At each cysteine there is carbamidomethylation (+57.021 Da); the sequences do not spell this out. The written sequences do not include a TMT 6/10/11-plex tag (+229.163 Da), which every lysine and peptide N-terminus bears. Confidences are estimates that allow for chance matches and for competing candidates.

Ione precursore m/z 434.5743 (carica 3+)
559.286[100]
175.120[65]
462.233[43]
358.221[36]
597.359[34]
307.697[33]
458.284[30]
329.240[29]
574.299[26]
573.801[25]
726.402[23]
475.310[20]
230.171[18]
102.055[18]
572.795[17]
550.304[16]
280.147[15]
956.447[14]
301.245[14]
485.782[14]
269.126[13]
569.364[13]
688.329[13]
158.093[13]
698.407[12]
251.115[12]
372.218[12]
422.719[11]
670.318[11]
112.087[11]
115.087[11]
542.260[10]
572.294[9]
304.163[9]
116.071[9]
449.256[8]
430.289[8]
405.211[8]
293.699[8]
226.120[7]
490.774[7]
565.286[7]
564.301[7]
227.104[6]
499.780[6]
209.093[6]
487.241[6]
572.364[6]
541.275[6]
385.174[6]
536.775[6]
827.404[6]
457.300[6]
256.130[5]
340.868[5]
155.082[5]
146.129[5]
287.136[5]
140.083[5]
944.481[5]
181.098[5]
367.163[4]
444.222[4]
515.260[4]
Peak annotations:
175.120  y1
304.163  y2
405.211  y3
462.233  y4
559.286  y5
280.147  y5^2+
688.329  y6
422.719  y7^2+
487.241  y8^2+
329.240  b1
458.284  b2
307.697  b3^2+
372.218  b4^2+
449.256  b6^2+
499.780  b7^2+
564.301  b8^2+
158.093  y1-NH3
287.136  y2-NH3
444.222  y4-H2O
541.275  y5-H2O
542.260  y5-NH3
670.318  y6-H2O
827.404  y7-NH3
956.447  y8-NH3
597.359  b3-NH3
726.402  b4-NH3
490.774  b7-H2O^2+
301.245  a1
430.289  a2
155.082  internal-PG
209.093  internal-EP-H2O
227.104  internal-EP
256.130  internal-PGT
385.174  internal-EPGT
102.055  immonium E
112.087  immonium R-NH3
230.171  tag ion
What it could be:
1. VEREPGTER, 99%
PTMs: only the fixed ones; Formula: C51[13C]4H93N16[15N]O19; Precursor error: +5.6 ppm; Bonds covered: 8 of 8; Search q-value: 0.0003; Source protein: Superfamily I DNA/RNA helicase (Dhaf_0634, B8FV53); Location: 1007-1015; Measured neutral mass: 1300.701 Da

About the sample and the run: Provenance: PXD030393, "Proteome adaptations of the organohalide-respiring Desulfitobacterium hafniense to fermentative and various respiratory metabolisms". Taxonomy: Desulfitobacterium hafniense DCB-2. Conditions of this sample: strain: DCB-2; material: cells; extract: OFF-Gel peptide fraction; fraction: 03. The peptides result from digestion with trypsin. Instrument: Orbitrap Fusion Lumos; fragmentation: HCD.